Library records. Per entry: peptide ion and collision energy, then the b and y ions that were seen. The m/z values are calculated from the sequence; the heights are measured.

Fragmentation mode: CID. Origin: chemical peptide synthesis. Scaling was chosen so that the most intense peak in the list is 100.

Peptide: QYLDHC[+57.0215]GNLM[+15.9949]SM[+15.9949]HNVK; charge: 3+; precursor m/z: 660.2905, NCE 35
246.181 13 y2
249.145 5 y4^2+
292.129 8 b2
329.153 2 b5^2+
360.224 13 y3
366.179 7 y6^2+
405.213 5 b3
409.169 11 b6^2+
439.697 14 y7^2+
494.701 4 b8^2+
496.239 28 y8^2+
497.283 21 y4
520.240 7 b4
553.260 20 y9^2+
581.771 19 y10^2+
624.760 63 b10^2+
644.318 34 y5
657.299 1 b5
661.786 8 y11^2+
668.276 1 b11^2+
730.316 100 y12^2+
731.350 42 y6
741.794 7 b12^2+
787.829 28 y13^2+
817.330 12 b6
844.371 63 y14^2+
867.345 6 b14^2+
874.351 4 b7
878.386 34 y7
916.879 14 b15^2+
925.903 11 y15^2+
988.394 12 b8
991.470 7 y8
1101.478 8 b9
1105.513 3 y9
1162.534 1 y10
1248.514 3 b10

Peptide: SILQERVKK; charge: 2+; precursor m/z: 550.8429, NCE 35
201.123 24 b2
275.208 7 y2
314.207 8 b3
330.214 1 y5^2+
364.208 1 b6^2+
374.276 5 y3
394.243 5 y6^2+
413.743 1 b7^2+
442.266 15 b4
450.785 87 y7^2+
477.790 6 b8^2+
507.327 8 y8^2+
530.377 31 y4
571.309 5 b5
659.420 33 y5
727.410 15 b6
787.478 41 y6
826.478 36 b7
900.562 44 y7
954.573 100 b8
1013.647 1 y8

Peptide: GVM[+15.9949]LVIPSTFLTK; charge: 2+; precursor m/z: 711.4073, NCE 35
248.160 2 y2
304.133 9 b3
361.245 2 y3
397.226 1 y7^2+
417.217 16 b4
503.303 1 y9^2+
508.313 2 y4
516.285 66 b5
609.361 1 y5
629.369 75 b6
633.362 23 y11^2+
682.897 11 y12^2+
696.393 3 y6
726.422 2 b7
793.445 99 y7
813.454 1 b8
906.529 100 y8
914.502 2 b9
1005.598 20 y9
1061.570 2 b10
1118.682 10 y10
1174.654 3 b11
1265.717 1 y11
1275.702 3 b12

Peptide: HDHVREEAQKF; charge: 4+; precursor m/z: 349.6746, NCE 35
147.594 1 y2^2+
166.086 67 y1
195.580 55 b3^2+
211.624 1 y3^2+
215.779 8 b5^3+
245.114 6 b4^2+
247.142 3 y4^2+
253.093 42 b2
258.793 16 b6^3+
294.181 21 y2
301.807 82 b7^3+
303.159 1 y7^3+
325.486 78 b8^3+
368.172 20 b9^3+
376.185 11 y6^2+
381.868 22 y9^3+
387.686 13 b6^2+
390.152 21 b3
420.211 9 y10^3+
422.240 23 y3
452.207 67 b7^2+
454.235 59 y7^2+
487.726 80 b8^2+
493.277 11 y4
503.769 69 y8^2+
551.755 100 b9^2+
622.320 1 y5
629.812 1 y10^2+
645.322 1 b5
751.362 1 y6
774.364 1 b6
974.444 1 b8

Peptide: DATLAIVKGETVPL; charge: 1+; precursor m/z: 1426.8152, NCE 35
401.203 1 b4
429.271 1 y4
472.240 5 b5
558.313 1 y5
585.324 14 b6
615.335 1 y6
684.393 20 b7
743.430 4 y7
812.488 5 b8
842.498 2 y8
869.509 4 b9
955.582 1 y9
998.552 18 b10
1026.619 1 y10
1099.599 7 b11
1139.703 1 y11
1198.668 100 b12
1240.751 1 y12
1295.721 3 b13
1311.788 5 y13

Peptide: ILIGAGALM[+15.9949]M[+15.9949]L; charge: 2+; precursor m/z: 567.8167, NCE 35
227.175 36 b2
279.137 16 y2
340.259 27 b3
397.281 4 b4
426.173 25 y3
468.318 36 b5
525.340 7 b6
539.257 42 y4
596.377 24 b7
610.294 5 y5
667.315 49 y6
709.461 19 b8
738.352 7 y7
795.374 100 y8
856.496 24 b9
908.458 8 y9
1003.531 14 b10
1021.542 1 y10

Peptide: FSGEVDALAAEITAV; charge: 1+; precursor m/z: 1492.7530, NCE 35
635.267 1 b6
674.372 2 y7
706.304 1 b7
787.456 1 y8
819.388 6 b8
858.493 1 y9
890.425 10 b9
961.463 12 b10
973.520 12 y10
1072.589 13 y11
1090.505 40 b11
1201.631 2 y12
1203.589 49 b12
1258.652 4 y13
1304.637 27 b13
1345.685 1 y14
1375.674 100 b14

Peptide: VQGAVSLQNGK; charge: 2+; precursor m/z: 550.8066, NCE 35
204.134 1 y2
228.134 24 b2
280.164 1 y5^2+
285.156 7 b3
318.177 5 y3
356.193 12 b4
373.214 1 y7^2+
437.243 2 y9^2+
446.236 7 y4
455.261 12 b5
501.272 13 y10^2+
542.293 15 b6
559.320 7 y5
646.352 47 y6
655.377 3 b7
745.420 31 y7
783.436 3 b8
816.457 7 y8
873.479 100 y9
897.479 1 b9
954.500 1 b10
1001.537 1 y10

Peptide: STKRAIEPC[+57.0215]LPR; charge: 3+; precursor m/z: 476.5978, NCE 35
159.095 1 b3^2+
175.119 2 y1
189.087 5 b2
193.132 1 y3^2+
237.145 1 b4^2+
272.172 14 y2
273.147 3 y4^2+
317.182 1 b3
321.673 70 y5^2+
329.206 5 b6^2+
385.256 32 y3
386.195 4 y6^2+
393.727 30 b7^2+
442.253 7 b8^2+
442.737 3 y7^2+
522.269 5 b9^2+
544.320 3 b5
545.286 19 y4
556.306 7 y9^2+
578.811 8 b10^2+
620.353 39 y10^2+
627.337 1 b11^2+
642.339 100 y5
657.404 9 b6
670.877 2 y11^2+
771.382 7 y6
786.447 37 b7
883.500 1 b8
884.466 1 y7
955.503 1 y8
1043.530 1 b9

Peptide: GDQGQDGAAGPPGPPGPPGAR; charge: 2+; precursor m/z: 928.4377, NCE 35
301.114 4 b3
400.230 2 y4
451.746 4 y10^2+
486.194 3 b5
497.283 14 y5
500.272 5 y11^2+
554.305 3 y6
564.301 3 y13^2+
601.221 10 b6
628.331 5 y15^2+
651.357 12 y7
658.243 10 b7
685.844 7 y16^2+
729.280 5 b8
748.410 34 y8
749.873 10 y17^2+
778.384 24 y18^2+
800.317 22 b9
805.432 9 y9
842.414 45 y19^2+
857.338 12 b10
899.927 17 y20^2+
902.484 24 y10
954.391 3 b11
999.537 75 y11
1051.444 1 b12
1056.558 100 y12
1108.465 13 b13
1127.596 42 y13
1198.633 9 y14
1205.518 1 b14
1255.654 27 y15
1359.592 5 b16
1370.681 12 y16
1456.645 4 b17
1498.740 3 y17
1553.698 2 b18
1610.719 1 b19
1681.756 6 b20

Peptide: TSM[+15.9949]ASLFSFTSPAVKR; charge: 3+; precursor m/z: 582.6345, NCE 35
175.119 1 y1
189.087 4 b2
237.163 1 y4^2+
285.690 2 y5^2+
303.214 1 y2
329.206 1 y6^2+
336.122 1 b3
379.730 1 y7^2+
402.282 1 y3
407.159 2 b4
453.264 2 y8^2+
473.319 1 y4
494.192 1 b5
496.780 4 y9^2+
570.372 34 y5
607.276 1 b6
626.856 8 y11^2+
657.404 3 y6
670.372 24 y12^2+
705.891 52 y13^2+
754.344 1 b7
758.452 3 y7
779.408 100 y14^2+
786.392 1 b15^2+
822.924 11 y15^2+
841.376 1 b8
905.520 1 y8
988.444 1 b9
992.552 1 y9
1089.492 1 b10
1139.621 1 y10
1176.524 1 b11
1252.705 1 y11

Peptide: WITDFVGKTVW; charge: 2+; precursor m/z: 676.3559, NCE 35
205.097 22 y1
300.171 10 b2
304.166 5 y2
401.218 6 b3
405.213 3 y3
474.253 2 b8^2+
476.250 1 y8^2+
516.245 11 b4
524.777 8 b9^2+
526.774 3 y9^2+
533.308 9 y4
574.311 21 b10^2+
583.316 5 y10^2+
590.330 31 y5
663.314 11 b5
689.398 13 y6
762.382 22 b6
819.404 4 b7
836.466 10 y7
947.499 9 b8
951.493 7 y8
1048.546 11 b9
1052.541 43 y9
1147.615 100 b10
1165.625 2 y10